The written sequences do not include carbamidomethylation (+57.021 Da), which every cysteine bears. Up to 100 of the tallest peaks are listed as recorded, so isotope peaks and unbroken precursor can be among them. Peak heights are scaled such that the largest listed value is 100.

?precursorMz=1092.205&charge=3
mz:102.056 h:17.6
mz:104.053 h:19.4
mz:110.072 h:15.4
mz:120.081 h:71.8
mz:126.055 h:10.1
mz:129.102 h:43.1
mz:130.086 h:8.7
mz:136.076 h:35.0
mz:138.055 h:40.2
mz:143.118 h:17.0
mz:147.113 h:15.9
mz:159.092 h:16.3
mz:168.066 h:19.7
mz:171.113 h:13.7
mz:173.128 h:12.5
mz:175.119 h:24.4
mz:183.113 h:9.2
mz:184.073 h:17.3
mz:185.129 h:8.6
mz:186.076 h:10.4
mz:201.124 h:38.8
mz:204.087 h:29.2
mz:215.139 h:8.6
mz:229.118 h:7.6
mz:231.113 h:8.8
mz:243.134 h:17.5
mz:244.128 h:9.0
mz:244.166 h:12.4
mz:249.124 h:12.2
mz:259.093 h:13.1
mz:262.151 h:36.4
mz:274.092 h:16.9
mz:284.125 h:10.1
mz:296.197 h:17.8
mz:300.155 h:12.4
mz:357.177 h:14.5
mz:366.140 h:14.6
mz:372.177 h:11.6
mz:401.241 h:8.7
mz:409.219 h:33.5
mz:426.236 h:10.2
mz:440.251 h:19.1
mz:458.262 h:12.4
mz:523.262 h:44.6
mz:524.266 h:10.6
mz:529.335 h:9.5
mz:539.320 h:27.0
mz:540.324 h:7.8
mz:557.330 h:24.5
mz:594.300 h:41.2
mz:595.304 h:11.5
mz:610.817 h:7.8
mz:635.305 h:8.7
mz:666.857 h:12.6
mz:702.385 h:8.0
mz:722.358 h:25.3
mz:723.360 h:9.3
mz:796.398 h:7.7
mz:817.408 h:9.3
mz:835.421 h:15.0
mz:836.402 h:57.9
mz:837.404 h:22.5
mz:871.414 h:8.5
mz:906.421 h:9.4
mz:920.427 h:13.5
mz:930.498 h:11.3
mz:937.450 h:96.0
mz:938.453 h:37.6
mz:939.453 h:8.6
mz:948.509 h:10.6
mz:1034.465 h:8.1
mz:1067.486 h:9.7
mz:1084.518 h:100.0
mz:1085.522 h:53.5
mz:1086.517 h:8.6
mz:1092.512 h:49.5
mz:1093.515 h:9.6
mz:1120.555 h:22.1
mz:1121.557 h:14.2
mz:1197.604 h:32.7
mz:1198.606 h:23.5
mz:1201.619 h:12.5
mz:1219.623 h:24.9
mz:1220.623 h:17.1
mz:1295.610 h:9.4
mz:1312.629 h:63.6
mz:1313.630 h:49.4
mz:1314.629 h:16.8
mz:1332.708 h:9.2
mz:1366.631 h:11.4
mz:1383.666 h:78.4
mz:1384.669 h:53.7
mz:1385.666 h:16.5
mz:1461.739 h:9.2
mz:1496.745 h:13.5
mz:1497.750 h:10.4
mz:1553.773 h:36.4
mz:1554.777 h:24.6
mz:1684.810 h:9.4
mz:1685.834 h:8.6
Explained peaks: y_1 +R = 175.119, y_2 +S = 262.151, y_3 +F = 409.219, y_4 +N = 523.262, y_5 +A = 594.300, y_6 +Q = 722.358, y_7 +N = 836.402, y_8 +T = 937.450, y_9 +F = 1084.518, y_10 +L = 1197.604, y_11 +D = 1312.629, y_12 +A = 1383.666, y_13 +I = 1496.745, y_14 +G = 1553.773, y_15 +M = 1684.810, b_2 +VT = 201.124, b_4 +IS = 401.241, b_5 +G = 458.262, b_6 +V = 557.330, b_8 +YD = 835.421, b_9 +L = 948.509, b_11 +GD = 1120.555, b_12 +V = 1219.623, b_13 +L = 1332.708, b_14 +E = 1461.739, y_8-NH3 = 920.427, y_9-NH3 = 1067.486, y_11-NH3 = 1295.610, y_12-NH3 = 1366.631, b_2-H2O = 183.113, b_3-H2O = 296.197, b_5-H2O = 440.251, b_6-H2O = 539.320, b_7-H2O = 702.385, b_8-H2O = 817.408, b_9-H2O = 930.498, b_12-H2O = 1201.619, a_2 = 173.128, a_6 = 529.335, LG-CO internal = 143.118, LG internal = 171.113, IA internal = 185.129, TI internal = 215.139, DL internal = 229.118, FT-H2O internal = 231.113, LE internal = 243.134, SGV internal = 244.128, FT internal = 249.124, EE internal = 259.093, IAD internal = 300.155, GIAD internal = 357.177, LEE internal = 372.177, imm E = 102.056, imm M = 104.053, imm F = 120.081, imm Y = 136.076, y_4 iso1 = 524.266, b_6-H2O iso1 = 540.324, y_5 iso1 = 595.304, y_6 iso1 = 723.360, y_7 iso1 = 837.404, y_8 iso1 = 938.453, y_8 iso2 = 939.453, y_9 iso1 = 1085.522, y_9 iso2 = 1086.517, b_11 iso1 = 1121.557, y_10 iso1 = 1198.606, b_12 iso1 = 1220.623, y_11 iso1 = 1313.630, y_11 iso2 = 1314.629, y_12 iso1 = 1384.669, y_12 iso2 = 1385.666, y_13 iso1 = 1497.750, y_14 iso1 = 1554.777
Assignment: VTISGVYDLGDVLEEMGIADLFTNQANFSR
Certainty: 0.99
Modified residues: none
Molecular formula: C144H224N36O49S
Explained intensity: 81%
Bonds covered: 25 of 29
Taxon: Homo sapiens
Order not fixed by the main ion series: V1-T2, I3-S4, Y7-D8, G10-D11

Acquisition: The sample was obtained from Homo sapiens. The proteins underwent trypsin digestion. The fragments were produced by HCD.